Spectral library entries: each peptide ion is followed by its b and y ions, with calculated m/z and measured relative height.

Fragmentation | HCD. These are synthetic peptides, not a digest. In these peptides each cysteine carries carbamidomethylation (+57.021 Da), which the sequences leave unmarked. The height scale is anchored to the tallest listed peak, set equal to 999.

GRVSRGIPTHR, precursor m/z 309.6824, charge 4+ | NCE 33
307.180	999 "b6^2"
175.119	720 "y1"
312.178	621 "y2"
278.669	556 "b5^2"
363.722	373 "b7^2"
413.226	316 "y3"
214.130	130 "b2"
510.278	114 "y4"
156.593	110 "y2^2"
400.230	69 "b4"
613.353	52 "b6"
255.643	23 "y4^2"

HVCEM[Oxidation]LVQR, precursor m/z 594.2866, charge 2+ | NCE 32
237.135	999 "b2"
951.439	723 "y7"
1050.507	229 "y8"
175.119	115 "y1"
791.408	97 "y6"
303.178	62 "y2"
662.365	53 "y5"
515.330	53 "y4"
402.246	52 "y3"
786.327	40 "b6"
397.165	36 "b3"
526.208	35 "b4"
885.396	32 "b7"
673.243	30 "b5"
476.223	29 "y7^2"
337.125	22 "b5^2"
525.757	20 "y8^2"
1013.454	12 "b8"
393.667	4 "b6^2"

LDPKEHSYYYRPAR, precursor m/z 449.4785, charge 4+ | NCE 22
522.932	999 "y12^3"
229.118	118 "b2"
561.274	104 "y13^3"
671.320	44 "y10^2"
538.270	33 "y8^2"
490.581	22 "y11^3"
606.799	18 "y9^2"
494.754	13 "y7^2"
735.368	9 "y11^2"
413.222	6 "y6^2"
360.687	5 "b6^2"
343.209	4 "y3"
447.883	4 "y10^3"
484.902	3 "b11^3"
404.203	3 "b7^2"
359.182	2 "y8^3"
175.119	2 "y1"
726.849	2 "b11^2"
720.367	1 "b6"
331.690	1 "y5^2"

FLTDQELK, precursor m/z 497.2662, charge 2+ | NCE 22
733.373	999 "y6"
261.160	350 "b2"
846.457	105 "y7"
632.325	80 "y5"
147.113	68 "y1"
517.298	42 "y4"
260.197	41 "y2"
423.732	38 "y7^2"
362.207	27 "b3"
367.190	19 "y6^2"

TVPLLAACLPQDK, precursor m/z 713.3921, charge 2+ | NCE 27
613.334	999 "y11^2"
902.440	200 "y8"
1015.524	175 "y9"
487.251	157 "y4"
831.403	143 "y7"
1225.661	117 "y11"
760.366	79 "y6"
201.123	57 "b2"
600.335	37 "y5"
1128.608	31 "y10"
508.266	17 "y9^2"
262.140	14 "y2"
411.260	13 "b4"
524.344	13 "b5"
298.176	12 "b3"
147.113	11 "y1"
564.808	10 "y10^2"
595.381	7 "b6"
416.205	6 "y7^2"
390.198	4 "y3"
662.868	4 "y12^2"
939.533	4 "b9"
826.449	3 "b8"
666.419	2 "b7"
451.724	2 "y8^2"

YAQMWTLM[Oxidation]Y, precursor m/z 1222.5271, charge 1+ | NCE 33
363.166	999 "b3"
329.117	402 "y2"
494.207	173 "b4"
235.108	160 "b2"
442.201	152 "y3"
781.334	123 "b6"
680.286	107 "b5"
543.248	50 "y4"
729.328	40 "y5"
894.418	40 "b7"

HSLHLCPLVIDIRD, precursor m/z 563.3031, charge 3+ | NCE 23
374.682	999 "b6^2"
479.750	820 "b8^2"
470.777	743 "y8^2"
631.341	722 "y5"
940.546	715 "y8"
403.230	666 "y3"
730.409	568 "y6"
529.284	542 "b9^2"
748.356	434 "b6"
643.340	386 "b11^2"
518.257	222 "y4"
588.325	208 "b5"
423.208	189 "b7^2"
550.792	187 "y9^2"
475.241	165 "b4"
843.493	101 "y7"
294.666	81 "b5^2"
775.922	77 "y13^2"
585.826	60 "b10^2"
958.493	50 "b8"
1100.577	39 "y9"
732.406	38 "y12^2"
1057.561	34 "b9"
316.174	30 "y5^2"
238.124	21 "b4^2"
365.708	19 "y6^2"
225.098	17 "b2"
338.182	16 "b3"
607.334	13 "y10^2"
290.146	11 "y2"

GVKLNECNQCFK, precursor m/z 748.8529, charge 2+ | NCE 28
670.808	999 "y10^2"
1099.430	808 "y8"
1212.514	660 "y9"
398.276	408 "b4"
856.344	280 "y6"
985.387	254 "y7"
454.212	157 "y3"
294.181	127 "y2"
285.192	104 "b3"
696.313	104 "y5"
147.113	95 "y1"
641.362	93 "b6"
512.319	92 "b5"
582.270	67 "y4"
1340.609	62 "y10"
720.342	52 "y11^2"
1350.593	51 "b11"
1203.525	45 "b10"
157.097	41 "b2"
1043.494	38 "b9"
915.435	31 "b8"
801.392	25 "b7"
602.266	21 "b10^2"
522.251	19 "b9^2"
675.800	18 "b11^2"
550.218	12 "y8^2"
606.760	10 "y9^2"

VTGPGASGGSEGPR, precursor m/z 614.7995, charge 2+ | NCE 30
486.231	999 "y11^2"
514.741	931 "y12^2"
746.343	717 "y8"
659.311	355 "y7"
1028.476	279 "y12"
565.265	249 "y13^2"
874.401	215 "y10"
817.380	161 "y9"
971.454	136 "y11"
201.123	133 "b2"
602.289	104 "y6"
329.193	94 "y3"
483.256	49 "b6"
258.145	47 "b3"
545.268	30 "y5"
272.172	29 "y2"
175.119	29 "y1"
1129.523	29 "y13"

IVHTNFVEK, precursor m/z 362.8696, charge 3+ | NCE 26
437.725	999 "y7^2"
737.383	762 "y6"
487.259	681 "y8^2"
147.113	454 "y1"
276.155	441 "y2"
375.224	420 "y3"
522.292	266 "y4"
565.309	231 "b5"
712.378	211 "b6"
350.219	209 "b3"
636.335	117 "y5"
261.650	75 "y4^2"
874.442	74 "y7"
451.266	73 "b4"
283.158	39 "b5^2"
188.116	26 "y3^2"

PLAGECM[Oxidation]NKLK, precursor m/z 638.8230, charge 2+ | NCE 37
211.144	999 "b2"
1066.502	459 "y9"
995.465	266 "y8"
282.181	242 "b3"
147.113	210 "y1"
533.755	142 "y9^2"
809.401	142 "y6"
260.197	139 "y2"
1179.586	123 "y10"
502.335	108 "y4"
388.292	91 "y3"
498.236	90 "y8^2"
938.443	72 "y7"
649.370	67 "y5"
468.245	58 "b5"
339.203	54 "b4"
628.276	53 "b6"
590.297	50 "y10^2"
889.354	29 "b8"
405.204	26 "y6^2"
775.311	26 "b7"
1017.449	19 "b9"

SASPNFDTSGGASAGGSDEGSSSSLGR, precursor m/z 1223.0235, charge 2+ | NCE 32
1195.519	999 "y13"
1353.588	699 "y15"
1625.700	692 "y19"
1100.473	671 "y24^2"
1538.668	602 "y18"
1726.747	596 "y20"
879.417	487 "y9"
1266.556	477 "y14"
750.374	463 "y8"
1481.646	355 "y17"
1138.497	336 "y12"
232.140	324 "y2"
1841.774	308 "y21"
994.444	304 "y10"
1424.625	216 "y16"
693.353	206 "y7"
1092.459	183 "b12"
1988.843	183 "y22"
175.119	180 "y1"